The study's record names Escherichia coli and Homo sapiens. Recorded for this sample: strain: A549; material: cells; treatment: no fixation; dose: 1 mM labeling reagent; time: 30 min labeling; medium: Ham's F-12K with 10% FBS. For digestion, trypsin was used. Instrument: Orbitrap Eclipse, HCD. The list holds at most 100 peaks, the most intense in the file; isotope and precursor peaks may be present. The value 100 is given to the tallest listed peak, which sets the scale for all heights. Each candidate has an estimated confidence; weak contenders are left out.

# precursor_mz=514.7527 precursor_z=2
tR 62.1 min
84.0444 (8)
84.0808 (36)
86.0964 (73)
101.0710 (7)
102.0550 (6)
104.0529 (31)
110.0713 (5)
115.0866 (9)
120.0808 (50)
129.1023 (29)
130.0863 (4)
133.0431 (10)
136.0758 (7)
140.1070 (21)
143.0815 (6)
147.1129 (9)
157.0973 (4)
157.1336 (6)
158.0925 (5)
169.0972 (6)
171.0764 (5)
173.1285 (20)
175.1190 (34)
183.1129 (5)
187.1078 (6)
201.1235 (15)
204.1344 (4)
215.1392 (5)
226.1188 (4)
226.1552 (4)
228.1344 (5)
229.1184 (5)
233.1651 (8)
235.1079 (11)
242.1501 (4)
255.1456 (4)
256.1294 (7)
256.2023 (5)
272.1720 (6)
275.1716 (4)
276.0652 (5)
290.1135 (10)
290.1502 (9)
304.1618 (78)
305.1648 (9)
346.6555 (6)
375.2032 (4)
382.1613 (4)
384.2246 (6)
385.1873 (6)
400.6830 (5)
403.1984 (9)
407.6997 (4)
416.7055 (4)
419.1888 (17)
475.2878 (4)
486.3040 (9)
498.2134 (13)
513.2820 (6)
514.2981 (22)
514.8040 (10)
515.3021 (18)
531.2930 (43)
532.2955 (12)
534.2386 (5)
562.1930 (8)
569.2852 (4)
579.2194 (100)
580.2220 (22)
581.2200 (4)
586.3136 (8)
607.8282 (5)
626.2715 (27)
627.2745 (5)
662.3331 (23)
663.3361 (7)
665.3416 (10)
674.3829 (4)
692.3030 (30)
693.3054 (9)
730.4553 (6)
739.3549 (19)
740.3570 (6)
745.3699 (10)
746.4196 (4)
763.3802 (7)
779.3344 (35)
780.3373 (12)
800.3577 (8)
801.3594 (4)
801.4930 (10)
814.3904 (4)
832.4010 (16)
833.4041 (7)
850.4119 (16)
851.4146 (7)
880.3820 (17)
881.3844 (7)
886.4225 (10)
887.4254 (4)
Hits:
1) AAFLQYC(+57.02)R, 98%
Formula: C46H69N13O12S
Mass error: -0.1 ppm
Share of listed intensity explained: 28%
Backbone bonds with an ion: 5 of 7
Protein match: Nuclear pore complex protein Nup133 (NUP133, Q8WUM0)
Protein positions: 524-531
Neutral mass: 1027.491 Da
Residues the ladder does not order: Y6-C7
Assignments:
imm Q-NH3: 84.0444
imm L/I: 86.0964
imm Q: 101.0710
a2: 115.0866
imm F: 120.0808
imm C(cam): 133.0431
imm Y: 136.0758
b2: 143.0815
y1-NH3: 158.0925
y1: 175.1190
b3: 290.1502
y3: 498.2134
b5: 531.2930
b5 isotope: 532.2955
y4: 626.2715
y4 isotope: 627.2745
y5: 739.3549
y5 isotope: 740.3570
y6: 886.4225
y6 isotope: 887.4254
Likely co-fragmented peptide: KPASFMTSIC(+57.02)DER [z=3] - b2 226.1552, y2 304.1618, b4 384.2246, y3 419.1888, y4 579.2194, b6 662.3331, y5 692.3030, b7 763.3802, y6 779.3344, b8 850.4119, y7 880.3820